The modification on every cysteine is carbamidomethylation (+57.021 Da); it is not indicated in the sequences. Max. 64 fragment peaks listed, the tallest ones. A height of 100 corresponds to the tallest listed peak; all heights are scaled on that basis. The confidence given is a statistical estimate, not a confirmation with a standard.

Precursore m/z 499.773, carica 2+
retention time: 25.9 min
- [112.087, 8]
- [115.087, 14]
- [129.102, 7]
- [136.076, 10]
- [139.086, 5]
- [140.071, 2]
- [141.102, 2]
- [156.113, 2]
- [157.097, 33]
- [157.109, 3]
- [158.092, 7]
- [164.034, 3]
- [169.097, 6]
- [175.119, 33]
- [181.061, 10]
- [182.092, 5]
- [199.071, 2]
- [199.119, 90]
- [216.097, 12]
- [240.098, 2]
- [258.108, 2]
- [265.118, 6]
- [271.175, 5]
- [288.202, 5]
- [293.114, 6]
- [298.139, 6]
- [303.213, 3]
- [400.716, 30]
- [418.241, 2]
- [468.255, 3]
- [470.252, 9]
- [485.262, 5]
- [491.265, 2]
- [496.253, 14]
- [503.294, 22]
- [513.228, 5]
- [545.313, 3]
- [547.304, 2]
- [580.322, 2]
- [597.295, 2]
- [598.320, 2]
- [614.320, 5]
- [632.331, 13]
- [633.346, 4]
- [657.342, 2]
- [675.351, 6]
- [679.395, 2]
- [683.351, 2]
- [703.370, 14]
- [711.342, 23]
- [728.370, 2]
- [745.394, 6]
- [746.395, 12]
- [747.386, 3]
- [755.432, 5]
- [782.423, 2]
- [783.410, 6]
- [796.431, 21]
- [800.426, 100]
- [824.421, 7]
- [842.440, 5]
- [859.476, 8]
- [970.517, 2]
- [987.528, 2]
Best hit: (ac)-RPAETNLR - high, 99%
Chemical formula: C41H71N15O14; Monoisotopic mass: 997.5305 Da; Matched intensity: 68%; Source protein: Glutamine synthetase (GLUL, P15104); Residues: 107-114
Identified fragments: 175.119 y1; 288.202 y2; 503.294 y4; 632.331 y5; 703.370 y6; 800.426 y7; 400.716 y7 2+; 199.119 b1; 496.253 b4; 597.295 b5; 711.342 b6; 824.421 b7; 157.109 y1-H2O; 158.092 y1-NH3; 271.175 y2-NH3; 614.320 y5-H2O; 468.255 a4; 683.351 a6; 796.431 a7; 141.102 internal-PA-CO; 169.097 internal-PA; 216.097 internal-TN; 298.139 internal-PAE; 513.228 internal-PAETN; 112.087 imm R-NH3

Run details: The sample was obtained from Homo sapiens. Proteins were subjected to digestion with trypsin. Spectra were acquired by HCD fragmentation.